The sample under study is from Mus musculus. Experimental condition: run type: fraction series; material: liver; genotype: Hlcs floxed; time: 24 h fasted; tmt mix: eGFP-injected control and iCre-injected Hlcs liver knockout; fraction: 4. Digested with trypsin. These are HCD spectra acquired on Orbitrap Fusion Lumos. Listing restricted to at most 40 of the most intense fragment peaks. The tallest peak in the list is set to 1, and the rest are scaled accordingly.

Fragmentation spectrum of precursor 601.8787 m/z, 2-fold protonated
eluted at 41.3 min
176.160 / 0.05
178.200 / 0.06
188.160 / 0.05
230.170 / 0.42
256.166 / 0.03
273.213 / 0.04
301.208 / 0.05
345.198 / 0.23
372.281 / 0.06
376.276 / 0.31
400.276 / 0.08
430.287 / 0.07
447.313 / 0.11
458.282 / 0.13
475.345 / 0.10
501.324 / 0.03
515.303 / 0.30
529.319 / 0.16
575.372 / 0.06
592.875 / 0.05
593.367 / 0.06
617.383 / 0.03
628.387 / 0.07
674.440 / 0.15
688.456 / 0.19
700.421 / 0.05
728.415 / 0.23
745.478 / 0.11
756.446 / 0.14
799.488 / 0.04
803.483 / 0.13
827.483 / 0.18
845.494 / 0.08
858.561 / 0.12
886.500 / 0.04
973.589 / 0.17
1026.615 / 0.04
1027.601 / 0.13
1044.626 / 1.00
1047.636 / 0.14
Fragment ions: y1 at 376.276; y2 at 475.345; y4 at 674.440; y5 at 745.478; y6 at 858.561; b1 at 345.198; b2 at 458.282; b3 at 529.319; b5 at 728.415; b6 at 827.483; a2 at 430.287; a3 at 501.324; a5 at 700.421; a6 at 799.488; precursor-H2O(2+) at 592.875; precursor-NH3(2+) at 593.367; LAA internal at 256.166; whole tag at 230.170
First choice: [+229.1629]-DLAAQVK[+229.1629] - fair, 70%